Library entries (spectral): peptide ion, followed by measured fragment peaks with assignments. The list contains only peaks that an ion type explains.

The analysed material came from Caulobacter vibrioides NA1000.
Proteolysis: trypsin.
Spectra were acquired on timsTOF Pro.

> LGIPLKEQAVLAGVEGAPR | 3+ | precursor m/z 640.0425
mz=255.144 int=12 <y2-NH3>
mz=272.172 int=6 <y2>
mz=284.196 int=10 <b3>
mz=339.238 int=14 <PLK internal>
mz=343.204 int=12 <y3>
mz=381.254 int=6 <b4>
mz=400.231 int=48 <y4>
mz=457.238 int=12 <KEQA internal>
mz=494.335 int=8 <b5>
mz=525.325 int=7 <b10++>
mz=529.273 int=54 <y5>
mz=581.865 int=7 <b11++>
mz=596.343 int=10 <PLKEQ internal>
mz=628.338 int=18 <y6>
mz=667.375 int=37 <PLKEQA internal>
mz=685.362 int=100 <y7>
mz=738.399 int=5 <y8-H2O>
mz=756.399 int=78 <y8>
mz=869.484 int=50 <y9>
mz=879.535 int=25 <b8>
mz=950.568 int=33 <b9>
mz=968.560 int=13 <y10>
mz=1049.641 int=14 <b10>
mz=1617.919 int=6 <y16-NH3>
mz=1634.926 int=25 <y16>
ID confidence: 0.99